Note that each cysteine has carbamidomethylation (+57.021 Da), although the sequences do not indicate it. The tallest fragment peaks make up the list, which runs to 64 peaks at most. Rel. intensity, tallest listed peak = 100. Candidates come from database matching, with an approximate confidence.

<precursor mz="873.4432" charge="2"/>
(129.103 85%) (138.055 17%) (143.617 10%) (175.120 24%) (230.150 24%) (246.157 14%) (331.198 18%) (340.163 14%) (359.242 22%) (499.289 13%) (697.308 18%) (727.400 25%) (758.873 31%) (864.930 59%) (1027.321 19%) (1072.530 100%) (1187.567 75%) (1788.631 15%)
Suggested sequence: TKSNKDGGNQEVEIAR
Est. probability: 90%
Mods: none; Elemental formula: C70H120N24O28; Monoisotopic mass: 1744.8704 Da; Backbone bonds with an ion: 6 of 15; Protein: cAMP-dependent protein kinase type II-alpha regulatory subunit (PRKAR2A, P13861); Residues: 314-329; Species: Homo sapiens; Neutral mass: 1744.872 Da; Residues the ladder does not order: T1-K2, S3-K5, G7-E13
Fragment ions: 175.120 y1, 230.150 b2, 246.157 y2, 359.242 y3, 758.873 y14^2, 864.930 p-NH3^2, 1072.530 y10, 1187.567 y11

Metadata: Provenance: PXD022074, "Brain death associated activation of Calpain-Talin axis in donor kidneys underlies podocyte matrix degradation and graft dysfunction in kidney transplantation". The sample comes from Homo sapiens. Digestion protease: trypsin. Analysis was carried out on Q Exactive HF.